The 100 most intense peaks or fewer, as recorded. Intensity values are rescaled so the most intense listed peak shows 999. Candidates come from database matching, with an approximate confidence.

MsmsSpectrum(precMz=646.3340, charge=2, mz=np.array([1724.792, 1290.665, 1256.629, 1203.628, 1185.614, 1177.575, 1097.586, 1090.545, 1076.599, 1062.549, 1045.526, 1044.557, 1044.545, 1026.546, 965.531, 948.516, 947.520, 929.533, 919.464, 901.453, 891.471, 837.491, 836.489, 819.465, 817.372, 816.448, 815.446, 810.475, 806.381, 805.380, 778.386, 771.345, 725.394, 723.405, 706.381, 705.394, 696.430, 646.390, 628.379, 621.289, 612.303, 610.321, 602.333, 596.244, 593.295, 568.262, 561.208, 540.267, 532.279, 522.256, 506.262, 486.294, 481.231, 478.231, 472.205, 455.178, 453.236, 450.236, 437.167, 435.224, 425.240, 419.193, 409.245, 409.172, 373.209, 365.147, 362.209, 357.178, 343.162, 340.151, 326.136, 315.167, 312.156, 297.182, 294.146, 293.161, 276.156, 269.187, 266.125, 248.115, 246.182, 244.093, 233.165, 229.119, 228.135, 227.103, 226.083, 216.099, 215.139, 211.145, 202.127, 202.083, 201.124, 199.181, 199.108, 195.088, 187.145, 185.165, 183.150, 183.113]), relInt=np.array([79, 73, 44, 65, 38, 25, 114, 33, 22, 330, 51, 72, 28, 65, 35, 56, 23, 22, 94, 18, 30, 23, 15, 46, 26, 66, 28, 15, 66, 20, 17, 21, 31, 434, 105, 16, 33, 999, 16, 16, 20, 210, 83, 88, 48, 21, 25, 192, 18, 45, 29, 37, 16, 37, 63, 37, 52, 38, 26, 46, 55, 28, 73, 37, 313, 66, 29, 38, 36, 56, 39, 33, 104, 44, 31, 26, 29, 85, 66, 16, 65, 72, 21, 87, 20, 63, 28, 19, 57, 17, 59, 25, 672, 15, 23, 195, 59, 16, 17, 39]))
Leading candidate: GHASENPLLPEK
Estimated confidence: 99%
Next best: none in contention
Monoisotopic mass: 1290.6568 Da
Backbone bonds with an ion: 7 of 11
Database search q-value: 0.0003
Protein match: Acetyl-CoA carboxylase (ACC1, Q00955)
Protein positions: 151-162
Peptide ends: one end was not made by the enzyme
Stretches of unproven order: G1-H2, S4-E5, P7-L8, E11-K12
Marked peaks: 195.088 b2, 248.115 b3-H2O, 266.125 b3, 276.156 y2, 373.209 y3, 486.294 y4, 596.244 b6, 696.430 y6, 778.386 a8, 806.381 b8, 810.475 y7, 891.471 a9, 901.453 b9-H2O, 919.464 b9, 1026.546 y9, 1097.586 y10

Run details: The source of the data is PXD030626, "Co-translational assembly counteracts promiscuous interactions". Origin (species): Saccharomyces cerevisiae. enzyme=trypsin. The instrument in this experiment was Orbitrap Fusion Lumos. Fragment m/z values are singly charged equivalents where a charge could be assigned, and as recorded otherwise.